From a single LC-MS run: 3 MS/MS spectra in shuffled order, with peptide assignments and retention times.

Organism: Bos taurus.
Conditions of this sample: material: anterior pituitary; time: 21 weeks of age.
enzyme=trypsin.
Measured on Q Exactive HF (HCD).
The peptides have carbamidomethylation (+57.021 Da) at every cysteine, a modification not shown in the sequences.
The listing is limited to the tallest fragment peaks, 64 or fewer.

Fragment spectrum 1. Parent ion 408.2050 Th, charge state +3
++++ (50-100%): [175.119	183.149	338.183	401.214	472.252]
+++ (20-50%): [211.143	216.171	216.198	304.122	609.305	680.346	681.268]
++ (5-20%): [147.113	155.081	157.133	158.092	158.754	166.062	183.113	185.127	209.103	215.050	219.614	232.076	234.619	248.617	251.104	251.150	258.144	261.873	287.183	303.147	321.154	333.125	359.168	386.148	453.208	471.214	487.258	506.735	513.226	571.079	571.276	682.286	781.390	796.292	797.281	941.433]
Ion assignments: {"a2": 183.149, "y1": 175.119, "y3": 401.214, "y4": 472.252, "y5": 609.305, "y6": 680.346, "b2": 211.143, "y7": 781.390, "y9^2+": 506.735, "int. AH": 209.103, "int. AC": 232.076, "int. LA-CO": 157.133, "y8": 941.433, "y1-NH3": 158.092, "int. ACT": 333.125, "y8^2+": 471.214, "int. LA": 185.127}
Top candidate: PLACTAHAPER
Reliability: 99%
tR = 14.6 min

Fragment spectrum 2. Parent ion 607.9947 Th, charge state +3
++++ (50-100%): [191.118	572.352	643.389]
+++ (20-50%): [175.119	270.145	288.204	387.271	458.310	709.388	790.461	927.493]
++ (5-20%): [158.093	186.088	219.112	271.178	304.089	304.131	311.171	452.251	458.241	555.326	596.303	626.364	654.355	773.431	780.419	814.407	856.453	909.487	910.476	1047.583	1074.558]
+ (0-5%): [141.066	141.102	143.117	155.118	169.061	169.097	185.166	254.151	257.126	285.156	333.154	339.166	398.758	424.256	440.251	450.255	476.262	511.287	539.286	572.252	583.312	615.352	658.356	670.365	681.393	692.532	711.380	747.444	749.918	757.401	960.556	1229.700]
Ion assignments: {"y5": 572.352, "y6": 643.389, "int. AF-CO": 191.118, "y4": 458.310, "y3": 387.271, "y7": 790.461, "y1": 175.119, "y2": 288.204, "int. AF": 219.112, "y6-NH3": 626.364, "int. AN": 186.088, "y5-NH3": 555.326, "y7-NH3": 773.431, "y1-NH3": 158.093, "y2-NH3": 271.178, "y10": 1047.583, "int. ANA": 257.126, "int. NAV": 285.156, "int. PA-CO": 141.102, "int. FAN": 333.154, "y9": 960.556, "int. PA": 169.097, "y12-H2O": 1229.700, "y12-H2O^2+": 615.352}
Top candidate: GAFPAMSLSGLFANAVLR
Reliability: 99%
tR = 84.0 min

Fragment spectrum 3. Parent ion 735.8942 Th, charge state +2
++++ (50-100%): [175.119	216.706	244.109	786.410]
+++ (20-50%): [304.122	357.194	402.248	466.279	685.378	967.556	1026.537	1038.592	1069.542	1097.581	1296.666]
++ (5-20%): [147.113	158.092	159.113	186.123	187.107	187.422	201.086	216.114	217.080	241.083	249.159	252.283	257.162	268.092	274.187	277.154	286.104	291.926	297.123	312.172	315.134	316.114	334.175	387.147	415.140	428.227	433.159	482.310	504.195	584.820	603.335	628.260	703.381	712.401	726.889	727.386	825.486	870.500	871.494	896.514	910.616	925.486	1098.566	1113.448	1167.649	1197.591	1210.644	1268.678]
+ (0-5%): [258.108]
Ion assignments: {"y1": 175.119, "b2": 244.109, "y7": 786.410, "y10-NH3": 1097.581, "b3": 357.194, "b10": 1069.542, "y3": 402.248, "b12": 1296.666, "b6": 685.378, "y9-NH3": 1026.537, "p-NH3^2+": 727.386, "b4": 428.227, "a2": 216.114, "a12": 1268.678, "b11": 1197.591, "y8-NH3": 925.486, "p-H2O^2+": 726.889, "y11-NH3": 1210.644, "y1-NH3": 158.092, "int. SE": 217.080, "y2": 274.187, "y2-NH3": 257.162, "int. EQ": 258.108}
Top candidate: GWIATRPASEQVR
Reliability: 99%
tR = 36.3 min